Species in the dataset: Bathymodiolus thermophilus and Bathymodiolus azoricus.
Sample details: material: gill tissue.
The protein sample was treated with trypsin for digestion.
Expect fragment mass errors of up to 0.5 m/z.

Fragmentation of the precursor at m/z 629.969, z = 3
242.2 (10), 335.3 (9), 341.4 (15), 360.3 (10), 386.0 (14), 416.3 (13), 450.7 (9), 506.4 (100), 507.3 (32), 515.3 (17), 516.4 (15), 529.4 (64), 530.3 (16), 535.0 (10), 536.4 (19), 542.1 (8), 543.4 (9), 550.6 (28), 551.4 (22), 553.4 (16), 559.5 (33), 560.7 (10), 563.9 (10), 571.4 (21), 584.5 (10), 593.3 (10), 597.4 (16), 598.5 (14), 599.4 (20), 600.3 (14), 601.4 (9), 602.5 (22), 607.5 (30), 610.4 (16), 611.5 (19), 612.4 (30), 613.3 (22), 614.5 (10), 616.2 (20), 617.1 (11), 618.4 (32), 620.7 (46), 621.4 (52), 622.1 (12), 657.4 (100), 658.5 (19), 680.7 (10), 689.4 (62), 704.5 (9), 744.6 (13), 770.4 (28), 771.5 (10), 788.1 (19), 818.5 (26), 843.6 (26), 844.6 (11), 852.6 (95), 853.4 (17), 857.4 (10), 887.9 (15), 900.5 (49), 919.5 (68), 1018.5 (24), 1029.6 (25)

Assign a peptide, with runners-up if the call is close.
LAESKPYNQSIGYM(ox)DR
Reliability: 99%
Competing matches: none in contention

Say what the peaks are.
[(657.4, "y(5)"), (852.6, "y(14)++"), (529.4, "b(5)"), (607.5, "b(11)-H2O++"), (550.6, "y(9)++"), (770.4, "y(6)"), (658.5, "y(5) iso1"), (788.1, "y(13)++"), (530.3, "b(5) iso1"), (887.9, "y(15)++"), (386.0, "y(6)++"), (744.6, "y(12)++"), (680.7, "y(11)++"), (857.4, "y(7)")]

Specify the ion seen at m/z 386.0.
That's y(6)++ at m/z 386.0, in other words the last 6 residues (IGYMDR), charge 2+.